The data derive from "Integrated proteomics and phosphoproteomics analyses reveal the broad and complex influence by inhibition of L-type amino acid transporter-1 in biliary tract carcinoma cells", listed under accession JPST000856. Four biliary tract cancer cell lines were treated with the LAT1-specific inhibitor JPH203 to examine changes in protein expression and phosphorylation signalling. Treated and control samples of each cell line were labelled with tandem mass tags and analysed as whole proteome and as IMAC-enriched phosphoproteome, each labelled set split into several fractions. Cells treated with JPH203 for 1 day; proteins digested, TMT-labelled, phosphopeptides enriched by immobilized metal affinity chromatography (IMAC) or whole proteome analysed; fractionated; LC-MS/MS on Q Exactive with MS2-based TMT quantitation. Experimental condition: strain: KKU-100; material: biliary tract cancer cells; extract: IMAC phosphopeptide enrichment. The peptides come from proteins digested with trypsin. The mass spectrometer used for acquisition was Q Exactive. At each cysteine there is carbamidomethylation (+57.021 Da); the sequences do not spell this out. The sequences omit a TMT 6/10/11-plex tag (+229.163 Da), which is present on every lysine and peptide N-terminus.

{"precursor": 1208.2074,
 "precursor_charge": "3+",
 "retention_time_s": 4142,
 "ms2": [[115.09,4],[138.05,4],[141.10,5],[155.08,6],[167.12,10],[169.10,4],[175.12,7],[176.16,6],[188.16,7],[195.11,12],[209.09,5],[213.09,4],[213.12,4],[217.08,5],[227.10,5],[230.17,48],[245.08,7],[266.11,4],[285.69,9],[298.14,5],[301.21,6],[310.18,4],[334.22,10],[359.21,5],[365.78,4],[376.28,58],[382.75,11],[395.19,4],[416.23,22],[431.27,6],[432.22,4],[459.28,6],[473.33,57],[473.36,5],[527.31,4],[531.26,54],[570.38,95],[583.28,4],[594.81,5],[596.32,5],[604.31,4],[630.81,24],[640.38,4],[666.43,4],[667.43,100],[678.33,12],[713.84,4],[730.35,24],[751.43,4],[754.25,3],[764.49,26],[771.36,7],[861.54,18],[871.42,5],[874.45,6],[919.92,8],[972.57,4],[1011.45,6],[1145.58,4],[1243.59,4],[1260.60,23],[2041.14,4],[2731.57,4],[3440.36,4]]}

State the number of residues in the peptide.
Residues: 28.

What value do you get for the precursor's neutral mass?
With 1.00728 as the proton mass, (m/z − 1.00728) × 3 = 3621.600 Da.

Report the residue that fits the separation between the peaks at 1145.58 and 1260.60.
The separation is 115.02, consistent with aspartate (D) at residue mass 115.03.

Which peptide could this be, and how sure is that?
ADDFPVRDDPS[Phospho]DVT[Phospho]DEDEGPAEPPPPPK [0.99]

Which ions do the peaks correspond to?
y4 = 667.43, y3 = 570.38, y1 = 376.28, y2 = 473.33, b3 = 531.26, intact tag = 230.17, y5 = 764.49, b9^2+ = 630.81, b9 = 1260.60, b2 = 416.23, y6 = 861.54, int. PP = 195.11, b4 = 678.33, y5^2+ = 382.75, y4^2+ = 334.22, int. PP-CO = 167.12, y3^2+ = 285.69, int. DE = 245.08, b12-H3PO4^2+ = 771.36, int. GP = 155.08, b1 = 301.21, y6^2+ = 431.27, b6 = 874.45, int. EP = 227.10, int. PAE = 298.14, int. DE-CO = 217.08, int. EP-H2O = 209.09, int. PA-CO = 141.10, b8 = 1145.58, int. PA = 169.10, int. PVRDD = 583.28, y7-H2O = 972.57, int. PAEP = 395.19, int. DP = 213.09, b11-H3PO4^2+ = 713.84